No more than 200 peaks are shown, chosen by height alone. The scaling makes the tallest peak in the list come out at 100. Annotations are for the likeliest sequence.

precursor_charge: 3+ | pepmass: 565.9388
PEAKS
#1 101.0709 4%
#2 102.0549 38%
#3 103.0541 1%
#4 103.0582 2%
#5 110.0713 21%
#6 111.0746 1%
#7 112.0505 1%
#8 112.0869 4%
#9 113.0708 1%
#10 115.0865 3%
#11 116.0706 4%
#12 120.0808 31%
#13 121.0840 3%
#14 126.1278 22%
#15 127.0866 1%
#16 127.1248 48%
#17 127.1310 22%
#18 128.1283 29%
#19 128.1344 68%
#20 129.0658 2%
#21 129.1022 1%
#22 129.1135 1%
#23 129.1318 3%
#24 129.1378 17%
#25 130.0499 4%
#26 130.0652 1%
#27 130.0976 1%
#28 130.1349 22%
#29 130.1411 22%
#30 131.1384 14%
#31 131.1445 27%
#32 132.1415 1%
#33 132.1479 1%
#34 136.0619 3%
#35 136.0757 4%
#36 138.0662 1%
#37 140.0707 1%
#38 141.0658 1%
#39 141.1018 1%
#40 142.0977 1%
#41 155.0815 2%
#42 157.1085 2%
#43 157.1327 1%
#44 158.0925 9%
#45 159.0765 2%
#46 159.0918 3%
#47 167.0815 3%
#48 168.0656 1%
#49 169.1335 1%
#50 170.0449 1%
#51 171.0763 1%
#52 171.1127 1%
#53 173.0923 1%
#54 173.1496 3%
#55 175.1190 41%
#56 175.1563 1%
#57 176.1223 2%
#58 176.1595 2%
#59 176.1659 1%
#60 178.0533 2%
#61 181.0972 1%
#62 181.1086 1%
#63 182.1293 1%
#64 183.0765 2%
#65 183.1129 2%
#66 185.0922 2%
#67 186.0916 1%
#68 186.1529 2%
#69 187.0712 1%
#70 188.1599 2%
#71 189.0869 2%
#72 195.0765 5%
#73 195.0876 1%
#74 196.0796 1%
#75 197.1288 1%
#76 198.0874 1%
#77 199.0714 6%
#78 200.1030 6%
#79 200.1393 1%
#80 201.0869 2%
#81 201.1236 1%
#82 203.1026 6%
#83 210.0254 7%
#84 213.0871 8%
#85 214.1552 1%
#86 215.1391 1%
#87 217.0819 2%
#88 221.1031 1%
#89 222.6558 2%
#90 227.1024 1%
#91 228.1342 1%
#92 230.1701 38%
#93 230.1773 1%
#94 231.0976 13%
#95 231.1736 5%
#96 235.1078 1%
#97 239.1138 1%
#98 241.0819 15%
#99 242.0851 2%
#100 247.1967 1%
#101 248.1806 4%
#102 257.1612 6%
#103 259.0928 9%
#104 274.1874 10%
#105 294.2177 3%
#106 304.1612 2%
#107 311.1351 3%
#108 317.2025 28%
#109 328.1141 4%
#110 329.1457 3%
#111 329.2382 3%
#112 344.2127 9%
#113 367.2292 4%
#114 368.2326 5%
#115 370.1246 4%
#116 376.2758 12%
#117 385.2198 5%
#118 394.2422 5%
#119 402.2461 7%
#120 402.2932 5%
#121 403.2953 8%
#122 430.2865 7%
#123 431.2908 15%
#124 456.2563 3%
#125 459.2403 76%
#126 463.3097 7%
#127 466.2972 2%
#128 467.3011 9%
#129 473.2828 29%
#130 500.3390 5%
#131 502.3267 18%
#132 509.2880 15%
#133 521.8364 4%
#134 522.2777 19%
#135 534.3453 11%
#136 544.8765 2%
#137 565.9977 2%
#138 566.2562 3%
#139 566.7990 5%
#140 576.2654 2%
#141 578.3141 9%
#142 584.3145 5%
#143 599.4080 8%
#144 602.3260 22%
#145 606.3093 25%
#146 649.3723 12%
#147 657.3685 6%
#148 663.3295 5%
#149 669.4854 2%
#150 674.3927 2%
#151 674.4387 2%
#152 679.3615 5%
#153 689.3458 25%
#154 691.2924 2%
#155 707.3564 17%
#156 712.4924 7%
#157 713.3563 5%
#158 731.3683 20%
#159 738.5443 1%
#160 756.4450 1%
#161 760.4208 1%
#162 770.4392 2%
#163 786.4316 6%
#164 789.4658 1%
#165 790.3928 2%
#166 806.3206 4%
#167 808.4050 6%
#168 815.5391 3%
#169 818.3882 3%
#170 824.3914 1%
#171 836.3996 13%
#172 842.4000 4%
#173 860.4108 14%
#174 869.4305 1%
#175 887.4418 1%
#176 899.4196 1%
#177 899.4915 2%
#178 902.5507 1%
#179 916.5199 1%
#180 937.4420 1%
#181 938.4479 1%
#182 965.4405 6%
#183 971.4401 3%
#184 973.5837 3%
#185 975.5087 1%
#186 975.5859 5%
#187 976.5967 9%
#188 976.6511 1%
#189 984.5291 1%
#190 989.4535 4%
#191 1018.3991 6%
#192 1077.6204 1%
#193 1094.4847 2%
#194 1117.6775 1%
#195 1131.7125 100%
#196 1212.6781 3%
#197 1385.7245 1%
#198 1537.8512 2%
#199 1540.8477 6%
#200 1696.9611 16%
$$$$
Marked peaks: y1 175.12 | y2 274.19 | y3 402.25 | y4 473.28 | y5 602.33 | y6 731.37 | y7 860.41 | y8 989.45 | b1 344.21 | b2 459.24 | b3 606.31 | b4 707.36 | b5 836.40 | b6 965.44 | b7 1094.48 | y1-H2O 157.11 | y1-NH3 158.09 | y2-NH3 257.16 | y3-NH3 385.22 | y4-NH3 456.26 | y5-H2O 584.31 | y6-H2O 713.36 | y7-H2O 842.40 | y8-H2O 971.44 | b4-H2O 689.35 | b5-H2O 818.39 | a3 578.31 | a4 679.36 | a5 808.41 | a6 937.44 | int(EAQ-H2O) 311.14 | int(EAQ) 329.15 | Imm-Q 101.07 | Imm-E 102.05 | Imm-R-NH3 112.09 | Imm-F 120.08 | Imm-R 129.11 | intact tag 230.17 | tag reporter 126.13 | tag reporter 127.12 | tag reporter 127.13 | tag reporter 128.13 | tag reporter 128.13 | tag reporter 129.13 | tag reporter 129.14 | tag reporter 130.13 | tag reporter 130.14 | tag reporter 131.14 | tag reporter 131.14 | Imm-E 13C 103.06 | Imm-F 13C 121.08 | tag reporter 13C 132.14 | tag reporter 13C 132.15 | y1 13C 176.12 | intact tag 13C 231.17 | a6 13C 938.45
Candidate sequences:
1. (tmt)-NDFTEEEEAQVR (prob. 0.99)
Explained intensity: 56%
Measured neutral mass: 1694.795 Da
Order not fixed by the main ion series: none

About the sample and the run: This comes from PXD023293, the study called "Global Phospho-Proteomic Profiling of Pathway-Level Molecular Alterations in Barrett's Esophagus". Origin (species): Homo sapiens. Recorded for this sample: material: esophageal biopsy; multiplexed: Barrett's esophagus, paired adjacent normal and non-Barrett's control biopsies. The digesting enzyme was trypsin. The instrument used was Q Exactive HF-X. The peak lists were processed by MaxQuant, which moves fragments of known charge to their 1+ m/z.